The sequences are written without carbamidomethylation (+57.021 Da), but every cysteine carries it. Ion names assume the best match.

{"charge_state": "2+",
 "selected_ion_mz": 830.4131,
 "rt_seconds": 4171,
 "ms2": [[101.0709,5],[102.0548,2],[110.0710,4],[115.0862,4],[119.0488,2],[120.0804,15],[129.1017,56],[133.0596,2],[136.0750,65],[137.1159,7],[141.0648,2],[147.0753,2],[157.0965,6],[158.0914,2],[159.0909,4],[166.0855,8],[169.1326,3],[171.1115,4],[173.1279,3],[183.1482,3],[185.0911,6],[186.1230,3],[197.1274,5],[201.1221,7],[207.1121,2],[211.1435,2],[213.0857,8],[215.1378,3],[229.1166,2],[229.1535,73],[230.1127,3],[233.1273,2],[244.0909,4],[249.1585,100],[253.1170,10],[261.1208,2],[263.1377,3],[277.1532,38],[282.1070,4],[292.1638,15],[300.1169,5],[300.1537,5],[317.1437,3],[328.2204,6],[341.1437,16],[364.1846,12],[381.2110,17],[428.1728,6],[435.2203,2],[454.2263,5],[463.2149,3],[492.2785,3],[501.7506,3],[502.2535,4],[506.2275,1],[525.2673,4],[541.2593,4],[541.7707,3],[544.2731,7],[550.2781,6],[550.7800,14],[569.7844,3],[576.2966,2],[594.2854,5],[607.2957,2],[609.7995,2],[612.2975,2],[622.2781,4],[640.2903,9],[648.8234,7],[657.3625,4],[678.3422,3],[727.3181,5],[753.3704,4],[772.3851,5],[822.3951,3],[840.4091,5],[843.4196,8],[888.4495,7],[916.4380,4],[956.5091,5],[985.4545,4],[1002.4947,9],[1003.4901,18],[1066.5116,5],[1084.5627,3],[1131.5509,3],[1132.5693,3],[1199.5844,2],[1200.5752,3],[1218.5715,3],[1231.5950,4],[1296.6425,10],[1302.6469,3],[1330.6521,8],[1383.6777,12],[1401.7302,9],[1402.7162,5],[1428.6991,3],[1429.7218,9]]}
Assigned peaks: {"imm Q": 101.0709, "imm F": 120.0804, "imm Y": 136.0750, "internal SP-CO": 157.0965, "y1": 166.0855, "internal IS-CO": 173.1279, "internal SP": 185.0911, "internal IS": 201.1221, "internal PD": 213.0857, "internal DL": 229.1166, "internal DQ": 244.0909, "a2": 249.1585, "y2": 253.1170, "b2": 277.1532, "internal SPD-H2O": 282.1070, "internal YK": 292.1638, "internal SPD": 300.1169, "internal LAD": 300.1537, "internal PDQ": 341.1437, "b3": 364.1846, "y3": 381.2110, "internal SPDQ": 428.1728, "internal PDQL": 454.2263, "internal ADLY": 463.2149, "internal LYKS": 492.2785, "internal PDQLA": 525.2673, "y4": 544.2731, "internal PDQLAD": 640.2903, "y11^2": 648.8234, "y5": 657.3625, "y6": 772.3851, "y7": 843.4196, "b8": 888.4495, "y8": 956.5091, "b9-H2O": 985.4545, "y9": 1084.5627, "y10": 1199.5844, "y11": 1296.6425, "y12": 1383.6777}
Proposed sequence: YISPDQLADLYKSF, very strong, 99%
Modifications: none; Calculated mass: 1658.8192 Da; Precursor error: -4.5 ppm; Matched intensity: 55%; Bonds covered: 12 of 13; Source protein: Alpha-enolase (ENO1, P06733); Residues: 270-283; Species: Homo sapiens

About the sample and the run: Species sampled: Homo sapiens. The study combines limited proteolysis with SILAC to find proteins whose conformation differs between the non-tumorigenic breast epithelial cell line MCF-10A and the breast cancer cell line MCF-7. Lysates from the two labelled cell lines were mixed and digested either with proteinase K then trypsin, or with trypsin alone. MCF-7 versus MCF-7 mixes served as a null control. The sample: material: cell lysate; method: SILAC, Q Exactive; silac pair: MCF-10A vs MCF-7. Frag. method: HCD.